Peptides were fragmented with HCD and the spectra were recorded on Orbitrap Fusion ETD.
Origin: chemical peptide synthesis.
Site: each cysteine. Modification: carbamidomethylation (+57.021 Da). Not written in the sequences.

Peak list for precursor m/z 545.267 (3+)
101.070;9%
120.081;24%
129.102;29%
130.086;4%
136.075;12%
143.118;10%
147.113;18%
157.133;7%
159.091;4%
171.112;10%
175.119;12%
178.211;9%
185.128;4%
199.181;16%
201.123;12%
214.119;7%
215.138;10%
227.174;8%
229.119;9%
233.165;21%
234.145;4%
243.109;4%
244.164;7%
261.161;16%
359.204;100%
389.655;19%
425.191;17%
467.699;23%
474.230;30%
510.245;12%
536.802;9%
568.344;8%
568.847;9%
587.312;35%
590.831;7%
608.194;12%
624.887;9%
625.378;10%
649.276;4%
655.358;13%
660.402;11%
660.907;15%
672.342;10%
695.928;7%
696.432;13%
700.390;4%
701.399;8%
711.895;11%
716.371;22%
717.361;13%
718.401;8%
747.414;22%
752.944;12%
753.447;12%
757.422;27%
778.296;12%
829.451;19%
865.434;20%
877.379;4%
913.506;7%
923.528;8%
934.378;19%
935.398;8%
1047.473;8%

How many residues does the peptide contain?
Number of residues: 14.

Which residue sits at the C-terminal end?
Arginine, R.

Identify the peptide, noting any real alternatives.
CM[Oxidation]YHLGVGLLDPSR
Conf.: confident
Not ruled out: none found

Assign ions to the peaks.
136.075 immonium Y, 175.119 y1, 214.119 int. GVG, 359.204 y3, 389.655 b6^2+, 467.699 b8^2+, 474.230 y4, 587.312 y5, 608.194 b4, 655.358 y12-17^2+, 700.390 y6, 757.422 y7, 778.296 b6, 877.379 b7, 913.506 y9, 934.378 b8, 1047.473 b9

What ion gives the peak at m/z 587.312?
That's y5 at m/z 587.312, in other words the last 5 residues (LDPSR), charge 1+.

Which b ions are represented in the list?
b4, b6, b7, b8 and b9.